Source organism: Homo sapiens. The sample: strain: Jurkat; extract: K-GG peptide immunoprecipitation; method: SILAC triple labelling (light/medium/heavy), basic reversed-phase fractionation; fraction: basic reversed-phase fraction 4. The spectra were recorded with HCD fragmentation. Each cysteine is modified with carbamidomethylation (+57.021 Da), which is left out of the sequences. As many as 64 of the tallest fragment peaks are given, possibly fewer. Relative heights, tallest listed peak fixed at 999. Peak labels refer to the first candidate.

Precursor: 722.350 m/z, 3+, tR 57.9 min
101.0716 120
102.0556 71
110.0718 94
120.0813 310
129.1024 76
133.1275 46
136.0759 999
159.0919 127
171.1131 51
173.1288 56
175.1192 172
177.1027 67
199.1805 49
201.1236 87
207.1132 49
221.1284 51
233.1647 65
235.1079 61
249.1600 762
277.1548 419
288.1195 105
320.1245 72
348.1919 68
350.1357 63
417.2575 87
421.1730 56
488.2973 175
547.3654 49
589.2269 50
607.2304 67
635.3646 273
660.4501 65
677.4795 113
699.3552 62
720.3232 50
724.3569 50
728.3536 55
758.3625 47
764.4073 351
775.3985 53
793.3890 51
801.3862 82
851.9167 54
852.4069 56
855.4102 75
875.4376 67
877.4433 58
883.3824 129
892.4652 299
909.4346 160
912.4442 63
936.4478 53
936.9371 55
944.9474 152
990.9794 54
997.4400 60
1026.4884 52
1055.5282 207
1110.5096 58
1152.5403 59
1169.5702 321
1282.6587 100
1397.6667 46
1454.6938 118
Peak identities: immonium E = 102.06 | immonium F = 120.08 | immonium Y = 136.08 | internal-YA-CO = 207.11 | internal-YA = 235.11 | a2 = 249.16 | b2 = 277.15 | internal-ADT = 288.12 | internal-FGD = 320.12 | b3 = 348.19 | internal-YAD = 350.14 | internal-DTFG = 421.17 | y11²⁺ = 699.36 | y13²⁺ = 801.39 | y14²⁺ = 851.92 | b8 = 883.38 | y15²⁺ = 909.43 | y16-NH3²⁺ = 936.45 | y16²⁺ = 944.95 | y17²⁺ = 1026.49 | b10 = 1110.51 | y10 = 1282.66
Best candidate: IYADTFGDINYQ[Deamidated]EFAKRL (weak); else IYADTFGDIN[Deamidated]YQEFAKRL (very weak)
Protein: 116 kDa U5 small nuclear ribonucleoprotein component (EFTUD2, Q15029)